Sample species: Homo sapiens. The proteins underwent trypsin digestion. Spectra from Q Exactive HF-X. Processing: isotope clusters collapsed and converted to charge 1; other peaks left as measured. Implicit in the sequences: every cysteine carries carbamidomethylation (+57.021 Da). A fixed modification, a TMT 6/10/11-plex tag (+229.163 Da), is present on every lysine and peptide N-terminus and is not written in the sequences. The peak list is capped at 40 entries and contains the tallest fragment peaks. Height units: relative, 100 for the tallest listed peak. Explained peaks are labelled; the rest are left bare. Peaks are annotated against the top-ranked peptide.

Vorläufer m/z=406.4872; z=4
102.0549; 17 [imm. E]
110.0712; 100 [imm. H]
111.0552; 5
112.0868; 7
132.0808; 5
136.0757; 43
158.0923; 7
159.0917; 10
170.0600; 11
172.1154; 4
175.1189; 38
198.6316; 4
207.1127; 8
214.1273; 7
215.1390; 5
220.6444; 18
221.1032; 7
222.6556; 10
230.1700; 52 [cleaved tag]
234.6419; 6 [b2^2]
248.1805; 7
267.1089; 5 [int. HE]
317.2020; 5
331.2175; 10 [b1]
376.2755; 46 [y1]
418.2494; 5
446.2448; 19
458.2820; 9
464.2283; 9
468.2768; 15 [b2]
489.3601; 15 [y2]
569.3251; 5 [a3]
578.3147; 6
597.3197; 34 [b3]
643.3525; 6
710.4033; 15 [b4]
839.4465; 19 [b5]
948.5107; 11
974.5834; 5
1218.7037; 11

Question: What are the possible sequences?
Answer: THELEHSAIK
Certainty: 0.99
Also possible: none in contention

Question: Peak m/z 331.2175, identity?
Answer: m/z 331.2175 is assigned as b1, that is, the first residue (T), charge 1+.

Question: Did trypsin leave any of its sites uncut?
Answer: No site was missed.